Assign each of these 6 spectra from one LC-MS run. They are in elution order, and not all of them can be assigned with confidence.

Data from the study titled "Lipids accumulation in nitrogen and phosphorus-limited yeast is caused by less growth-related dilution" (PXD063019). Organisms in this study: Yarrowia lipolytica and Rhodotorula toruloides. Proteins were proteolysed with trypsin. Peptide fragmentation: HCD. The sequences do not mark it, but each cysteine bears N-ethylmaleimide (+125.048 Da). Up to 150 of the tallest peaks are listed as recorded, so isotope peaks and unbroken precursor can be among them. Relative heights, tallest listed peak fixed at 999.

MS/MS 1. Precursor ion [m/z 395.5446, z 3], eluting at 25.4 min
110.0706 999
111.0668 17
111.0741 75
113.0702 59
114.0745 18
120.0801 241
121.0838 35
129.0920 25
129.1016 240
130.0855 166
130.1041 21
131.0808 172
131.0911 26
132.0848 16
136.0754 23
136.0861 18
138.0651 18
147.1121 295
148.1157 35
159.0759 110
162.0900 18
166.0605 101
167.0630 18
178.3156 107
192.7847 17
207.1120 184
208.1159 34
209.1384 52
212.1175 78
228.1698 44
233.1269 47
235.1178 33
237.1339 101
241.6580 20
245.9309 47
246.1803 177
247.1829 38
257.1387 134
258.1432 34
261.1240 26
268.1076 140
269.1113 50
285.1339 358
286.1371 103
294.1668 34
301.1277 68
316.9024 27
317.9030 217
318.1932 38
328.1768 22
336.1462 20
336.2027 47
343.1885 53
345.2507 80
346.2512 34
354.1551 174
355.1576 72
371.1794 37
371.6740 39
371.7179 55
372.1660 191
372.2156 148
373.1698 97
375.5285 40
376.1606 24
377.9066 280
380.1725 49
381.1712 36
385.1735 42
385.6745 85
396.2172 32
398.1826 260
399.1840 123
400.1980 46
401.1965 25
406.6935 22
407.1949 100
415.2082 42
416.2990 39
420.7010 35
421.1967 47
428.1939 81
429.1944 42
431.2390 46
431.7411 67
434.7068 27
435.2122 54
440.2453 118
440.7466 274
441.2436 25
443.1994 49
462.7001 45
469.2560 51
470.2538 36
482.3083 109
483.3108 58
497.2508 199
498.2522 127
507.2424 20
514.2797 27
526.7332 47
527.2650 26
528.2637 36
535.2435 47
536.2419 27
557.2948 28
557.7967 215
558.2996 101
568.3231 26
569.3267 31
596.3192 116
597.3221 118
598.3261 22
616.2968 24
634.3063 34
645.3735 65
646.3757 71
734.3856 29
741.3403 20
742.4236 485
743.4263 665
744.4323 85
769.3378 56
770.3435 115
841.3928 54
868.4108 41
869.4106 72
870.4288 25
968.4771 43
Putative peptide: ASFHPYHVVK, 99%
What each peak is: 110.0706 [imm(H)] | 742.4236 [y6] | 147.1121 [y1] | 398.1826 [internal HPY] | 120.0801 [imm(F)] | 129.1016 [y1-H2O] | 497.2508 [internal PYHV] | 372.1660 [internal SFH] | 246.1803 [y2] | 354.1551 [internal SFH-H2O] | 131.0808 [a2] | 130.0855 [y1-NH3] | 498.2522 [internal PYHV+i] | 399.1840 [internal HPY+i] | 440.2453 [y7^2] | 596.3192 [internal PYHVV] | 159.0759 [b2] | 482.3083 [y4] | 373.1698 [internal SFH+i] | 345.2507 [y3] | 111.0741 [imm(H)+i] | 355.1576 [internal SFH-H2O+i] | 645.3735 [y5] | 483.3108 [y4+i] | 371.7179 [y6^2] | 443.1994 [b4] | 535.2435 [internal HPYH] | 336.2027 [internal HVV] | 400.1980 [internal YHV] | 228.1698 [y2-H2O] | 415.2082 [a4] | 247.1829 [y2+i] | 420.7010 [b7^2] | 148.1157 [y1+i] | 121.0838 [imm(F)+i] | 346.2512 [y3+i] | 557.2948 [y9^2] | 536.2419 [internal HPYH+i] | 136.0754 [imm(Y)] | 130.1041 [y1-H2O+i] | 241.6580 [y4^2] | 132.0848 [a2+i]

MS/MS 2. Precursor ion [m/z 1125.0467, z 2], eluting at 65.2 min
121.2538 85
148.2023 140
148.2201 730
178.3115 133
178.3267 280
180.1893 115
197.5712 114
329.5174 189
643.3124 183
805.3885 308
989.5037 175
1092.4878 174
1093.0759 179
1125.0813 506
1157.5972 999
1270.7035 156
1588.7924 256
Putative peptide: ASSAATATGM(+15.99)NLPAALGQAGDMVK, 60%
What each peak is: 1157.5972 [y12] | 805.3885 [y8] | 1588.7924 [y16] | 643.3124 [b8-H2O] | 989.5037 [y10] | 1092.4878 [b12] | 1270.7035 [y13]

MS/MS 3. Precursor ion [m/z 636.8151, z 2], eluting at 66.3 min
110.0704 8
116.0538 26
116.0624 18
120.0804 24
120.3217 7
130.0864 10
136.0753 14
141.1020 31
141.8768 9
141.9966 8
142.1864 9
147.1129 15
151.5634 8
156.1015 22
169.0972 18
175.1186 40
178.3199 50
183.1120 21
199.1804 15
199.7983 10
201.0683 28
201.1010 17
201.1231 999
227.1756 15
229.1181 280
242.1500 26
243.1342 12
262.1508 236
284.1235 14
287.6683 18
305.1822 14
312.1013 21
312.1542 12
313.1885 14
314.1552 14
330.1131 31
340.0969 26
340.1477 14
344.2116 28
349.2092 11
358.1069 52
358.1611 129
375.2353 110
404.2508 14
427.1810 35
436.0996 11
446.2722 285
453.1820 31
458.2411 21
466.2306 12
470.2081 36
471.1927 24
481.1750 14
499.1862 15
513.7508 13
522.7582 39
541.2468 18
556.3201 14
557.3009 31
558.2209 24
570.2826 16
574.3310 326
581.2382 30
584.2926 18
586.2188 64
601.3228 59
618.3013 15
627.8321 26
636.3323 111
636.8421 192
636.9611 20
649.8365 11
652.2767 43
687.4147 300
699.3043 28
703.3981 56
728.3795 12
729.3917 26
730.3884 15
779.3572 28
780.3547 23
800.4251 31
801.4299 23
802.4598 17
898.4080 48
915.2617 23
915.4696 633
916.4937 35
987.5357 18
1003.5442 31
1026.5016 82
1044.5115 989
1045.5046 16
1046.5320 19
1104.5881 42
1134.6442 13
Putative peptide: DIECLQAISR, 99%
What each peak is: 201.1231 [a2] | 1044.5115 [y8] | 915.4696 [y7] | 574.3310 [y5] | 687.4147 [y6] | 446.2722 [y4] | 229.1181 [b2] | 262.1508 [y2] | 358.1611 [b3] | 375.2353 [y3] | 1026.5016 [y8-H2O] | 586.2188 [b4] | 358.1069 [internal EC] | 898.4080 [b7] | 175.1186 [y1] | 522.7582 [y8^2] | 470.2081 [internal CLQ] | 453.1820 [internal IEC-H2O] | 557.3009 [y5-NH3] | 330.1131 [internal EC-CO] | 344.2116 [y6^2] | 699.3043 [b5] | 340.0969 [internal EC-H2O] | 242.1500 [internal LQ] | 471.1927 [internal IEC] | 558.2209 [a4] | 458.2411 [y7^2] | 541.2468 [internal CLQA] | 287.6683 [y5^2] | 556.3201 [y5-H2O] | 340.1477 [b3-H2O] | 313.1885 [internal LQA] | 513.7508 [y8-H2O^2] | 243.1342 [internal IE]
Likely co-fragmented peptide: APTSNVAVEVGTK/2 at m/z 636.84, with 147.1129 [y1] | 169.0972 [b2] | 305.1822 [y3] | 404.2508 [y4] | 703.3981 [y7] | 1003.5442 [y10] | 1104.5881 [y11]

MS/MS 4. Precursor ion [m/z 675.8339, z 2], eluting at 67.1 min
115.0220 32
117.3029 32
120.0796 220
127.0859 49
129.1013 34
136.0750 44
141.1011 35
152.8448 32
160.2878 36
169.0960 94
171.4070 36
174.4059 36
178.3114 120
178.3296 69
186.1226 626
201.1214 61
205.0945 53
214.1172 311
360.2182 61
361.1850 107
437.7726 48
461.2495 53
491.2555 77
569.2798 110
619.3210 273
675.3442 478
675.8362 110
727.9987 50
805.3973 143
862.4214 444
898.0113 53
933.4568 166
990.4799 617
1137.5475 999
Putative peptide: NVFGAGWGAMGGVK, 99%
What each peak is: 1137.5475 [y12] | 186.1226 [a2] | 990.4799 [y11] | 862.4214 [y9] | 214.1172 [b2] | 619.3210 [y7] | 120.0796 [imm(F)] | 933.4568 [y10] | 805.3973 [y8] | 675.8362 [p^2] | 569.2798 [y12^2] | 361.1850 [b3] | 491.2555 [y5] | 360.2182 [y4] | 205.0945 [internal FG] | 129.1013 [y1-H2O]

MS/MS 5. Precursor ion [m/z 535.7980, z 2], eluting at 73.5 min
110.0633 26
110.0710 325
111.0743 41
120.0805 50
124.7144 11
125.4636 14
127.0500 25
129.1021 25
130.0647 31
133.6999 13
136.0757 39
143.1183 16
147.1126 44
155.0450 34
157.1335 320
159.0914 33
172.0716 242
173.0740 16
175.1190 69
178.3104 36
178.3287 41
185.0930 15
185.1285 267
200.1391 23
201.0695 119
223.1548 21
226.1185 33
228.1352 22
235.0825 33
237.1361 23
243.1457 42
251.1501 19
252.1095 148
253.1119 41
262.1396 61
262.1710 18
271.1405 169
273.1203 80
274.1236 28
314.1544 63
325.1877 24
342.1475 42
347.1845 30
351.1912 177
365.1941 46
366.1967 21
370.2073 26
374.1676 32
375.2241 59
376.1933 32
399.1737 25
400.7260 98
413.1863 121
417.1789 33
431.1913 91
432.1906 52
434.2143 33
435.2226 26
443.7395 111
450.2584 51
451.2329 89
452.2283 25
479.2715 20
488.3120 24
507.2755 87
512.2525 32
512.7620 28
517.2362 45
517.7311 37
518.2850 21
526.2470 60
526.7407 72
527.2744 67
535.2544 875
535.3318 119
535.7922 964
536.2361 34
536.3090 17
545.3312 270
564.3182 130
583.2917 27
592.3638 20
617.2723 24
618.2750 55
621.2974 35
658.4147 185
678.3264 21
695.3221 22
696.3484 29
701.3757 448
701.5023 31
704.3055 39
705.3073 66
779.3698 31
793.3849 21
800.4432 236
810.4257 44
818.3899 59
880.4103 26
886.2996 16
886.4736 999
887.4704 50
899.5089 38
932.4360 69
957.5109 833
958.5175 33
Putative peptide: IACLGLLDK, 99%
What each peak is: 886.4736 [y7] | 957.5109 [y8] | 157.1335 [a2] | 545.3312 [y5] | 185.1285 [b2] | 658.4147 [y6] | 413.1863 [b3] | 443.7395 [y7^2] | 314.1544 [internal CL-CO] | 262.1396 [y2] | 375.2241 [y3] | 887.4704 [y7+i] | 147.1126 [y1] | 342.1475 [internal CL] | 958.5175 [y8+i] | 512.2525 [internal CLGL] | 583.2917 [b5] | 399.1737 [internal CLG] | 129.1021 [y1-H2O] | 488.3120 [y4]

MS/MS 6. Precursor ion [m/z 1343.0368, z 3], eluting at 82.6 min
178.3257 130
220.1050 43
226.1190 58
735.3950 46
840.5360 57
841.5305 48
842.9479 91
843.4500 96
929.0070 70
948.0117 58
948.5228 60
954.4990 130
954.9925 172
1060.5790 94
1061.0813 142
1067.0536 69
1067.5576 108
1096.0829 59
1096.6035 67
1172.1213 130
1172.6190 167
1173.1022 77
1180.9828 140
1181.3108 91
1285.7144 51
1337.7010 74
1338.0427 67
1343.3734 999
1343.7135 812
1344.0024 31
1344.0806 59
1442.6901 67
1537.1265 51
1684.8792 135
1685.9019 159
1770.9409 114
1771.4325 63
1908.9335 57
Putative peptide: AESSLPGPLPHFAHPNALAPQPLPQSSASASEPSALALLR, 60%
What each peak is: 954.9925 [b19^2+i] | 1172.6190 [b23^2+i] | 1061.0813 [y21^2+i] | 1684.8792 [y17] | 954.4990 [b19^2] | 1172.1213 [b23^2] | 1067.5576 [b21^2+i] | 843.4500 [y17^2+i] | 1060.5790 [y21^2] | 842.9479 [y17^2] | 1067.0536 [b21^2] | 1096.0829 [y22^2] | 948.0117 [y19^2] | 840.5360 [y8] | 1285.7144 [y13]